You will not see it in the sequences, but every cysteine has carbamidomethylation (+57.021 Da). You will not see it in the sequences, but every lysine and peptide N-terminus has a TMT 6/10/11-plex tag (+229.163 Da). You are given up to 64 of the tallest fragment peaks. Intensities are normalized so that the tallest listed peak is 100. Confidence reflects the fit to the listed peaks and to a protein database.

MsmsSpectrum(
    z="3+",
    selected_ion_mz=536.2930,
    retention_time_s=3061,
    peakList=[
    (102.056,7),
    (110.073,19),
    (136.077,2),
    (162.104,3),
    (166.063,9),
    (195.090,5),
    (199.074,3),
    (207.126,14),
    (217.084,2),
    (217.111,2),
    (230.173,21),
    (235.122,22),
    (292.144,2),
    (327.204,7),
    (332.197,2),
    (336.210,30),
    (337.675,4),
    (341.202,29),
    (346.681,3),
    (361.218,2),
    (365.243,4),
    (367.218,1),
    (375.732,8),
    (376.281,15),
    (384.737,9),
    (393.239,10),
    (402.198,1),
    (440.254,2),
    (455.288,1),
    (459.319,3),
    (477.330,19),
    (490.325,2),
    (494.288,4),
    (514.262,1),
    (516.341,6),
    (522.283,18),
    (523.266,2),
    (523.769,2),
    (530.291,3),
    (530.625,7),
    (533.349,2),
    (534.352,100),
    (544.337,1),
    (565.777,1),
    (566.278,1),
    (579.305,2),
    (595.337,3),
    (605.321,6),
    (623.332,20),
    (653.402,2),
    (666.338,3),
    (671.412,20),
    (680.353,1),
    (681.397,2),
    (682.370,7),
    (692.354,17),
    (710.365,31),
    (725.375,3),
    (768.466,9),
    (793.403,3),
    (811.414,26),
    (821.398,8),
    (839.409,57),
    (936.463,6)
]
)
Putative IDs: {"YETSEPHGTK": "99%"}
Modifications: only the fixed ones; Monoisotopic mass: 1605.8404 Da; Cleavages seen: 9 of 9; Measured neutral mass: 1605.857 Da; Order not fixed by the main ion series: none
Assigned peaks:
- E immonium, 102.056
- H immonium, 110.073
- Y immonium, 136.077
- HG internal, 195.090
- SE-H2O internal, 199.074
- PH-CO internal, 207.126
- SE internal, 217.084
- cleaved tag, 230.173
- PH internal, 235.122
- PHG internal, 292.144
- y4-H2O 2+, 327.204
- y4 2+, 336.210
- a1, 365.243
- y5-H2O 2+, 375.732
- y1, 376.281
- y5 2+, 384.737
- b1, 393.239
- y6-H2O 2+, 440.254
- y2-H2O, 459.319
- y2, 477.330
- a2, 494.288
- y3-H2O, 516.341
- b2, 522.283
- p-H2O 3+, 530.291
- y3, 534.352
- b8 2+, 565.777
- b8 2+ isotope, 566.278
- a3, 595.337
- b3-H2O, 605.321
- b3, 623.332
- y4-H2O, 653.402
- y4, 671.412
- a4, 682.370
- b4-H2O, 692.354
- b4, 710.365
- y5, 768.466
- a5, 811.414
- b5-H2O, 821.398
- b5, 839.409
- b6, 936.463

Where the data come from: The sample derives from Desulfitobacterium hafniense DCB-2. Sample details: strain: DCB-2; material: cells; extract: OFF-Gel peptide fraction; fraction: 05. The enzyme used for digestion was trypsin. Acquired on Orbitrap Fusion Lumos with HCD.